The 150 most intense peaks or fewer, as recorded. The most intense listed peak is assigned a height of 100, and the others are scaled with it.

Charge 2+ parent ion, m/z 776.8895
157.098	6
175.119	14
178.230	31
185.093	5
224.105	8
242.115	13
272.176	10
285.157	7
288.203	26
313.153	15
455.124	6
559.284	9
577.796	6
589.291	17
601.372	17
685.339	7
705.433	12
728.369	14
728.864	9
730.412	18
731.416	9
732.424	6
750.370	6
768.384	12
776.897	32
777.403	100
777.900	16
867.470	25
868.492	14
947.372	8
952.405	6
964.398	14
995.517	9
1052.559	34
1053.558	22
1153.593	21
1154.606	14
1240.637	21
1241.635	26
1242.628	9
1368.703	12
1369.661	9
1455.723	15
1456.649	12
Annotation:
157.098	a2
175.119	y1
185.093	b2
224.105	b3-H2O
242.115	b3
285.157	a4
288.203	y2
313.153	b4
601.372	y5
728.369	y14++
728.864	y14++ isotope
730.412	y6
731.416	y6 isotope
732.424	y6 2nd isotope
768.384	parent-NH3++
776.897	parent++
867.470	y7
952.405	b10
995.517	y8
1052.559	y9
1053.558	y9 isotope
1153.593	y10
1154.606	y10 isotope
1240.637	y11
1241.635	y11 isotope
1242.628	y11 2nd isotope
1368.703	y13
1455.723	y14
Plausible peptides:
1) PSGASTGQHEALELR | 99%
Calculated monoisotopic mass: 1551.7641 Da
Error: +0.2 ppm
Cleavages seen: 12 of 14
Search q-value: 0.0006
Protein: Uncharacterized protein (I4F81_000164, A0ACC3BJ79)
Neutral mass: 1551.764 Da
Termini: one end was not made by the enzyme
Residues whose order the peaks leave open: A11-E13

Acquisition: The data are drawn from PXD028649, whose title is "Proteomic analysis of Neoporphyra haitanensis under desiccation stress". Sample: Pyropia haitanensis. The study asks how the intertidal red alga Neoporphyra haitanensis responds at the protein level to desiccation and rehydration cycling. Thalli were air-dried to set relative water contents and then rehydrated. These runs compare fully hydrated thalli with thalli dried to 5% relative water content, using label-free proteomics. Freeze-dried thalli lysed in SDT buffer, acetone-precipitated, trypsin-digested, desalted; peptides fractionated and analysed by nano-LC (Easy-nLC 1200, PepMap C18) MS/MS on an Orbitrap Fusion Lumos; label-free quantification. Digestion was done with trypsin. Instrument = Orbitrap Fusion Lumos; fragmentation = HCD.